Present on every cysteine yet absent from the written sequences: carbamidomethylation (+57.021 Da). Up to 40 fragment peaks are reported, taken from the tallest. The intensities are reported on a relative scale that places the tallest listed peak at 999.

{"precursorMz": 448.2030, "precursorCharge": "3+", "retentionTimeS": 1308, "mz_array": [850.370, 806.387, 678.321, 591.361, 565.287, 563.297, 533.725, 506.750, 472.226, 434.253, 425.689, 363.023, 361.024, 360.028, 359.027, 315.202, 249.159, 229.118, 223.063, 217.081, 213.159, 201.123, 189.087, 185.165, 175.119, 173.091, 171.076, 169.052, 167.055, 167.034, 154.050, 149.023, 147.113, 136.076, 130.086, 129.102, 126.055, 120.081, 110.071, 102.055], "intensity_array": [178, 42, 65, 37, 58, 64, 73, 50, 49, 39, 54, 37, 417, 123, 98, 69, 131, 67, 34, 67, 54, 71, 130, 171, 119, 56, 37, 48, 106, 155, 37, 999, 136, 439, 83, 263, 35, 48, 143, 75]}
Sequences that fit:
1. IYSEGDDEMKR (confidence 0.99)
PTMs: none
Precursor mass error: +0.1 ppm
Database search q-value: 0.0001
Taxon: Sparus aurata
Observed mass: 1341.587 Da
Residues the ladder does not order: I1-Y2, S3-E4, G5-D6, M9-K10
Labelled peaks: [(102.06, "E immonium"), (136.08, "Y immonium"), (175.12, "y1"), (249.16, "a2"), (425.69, "y7(2+)"), (434.25, "y3"), (533.73, "y9(2+)"), (563.30, "y4"), (678.32, "y5"), (850.37, "y7")]

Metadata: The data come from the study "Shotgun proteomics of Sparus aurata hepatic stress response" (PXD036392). The specimen is from Sparus aurata. Recorded for this sample: material: liver; trial: net handling; time: 45 days. The protease here was trypsin. Mass spectrometer: Q Exactive.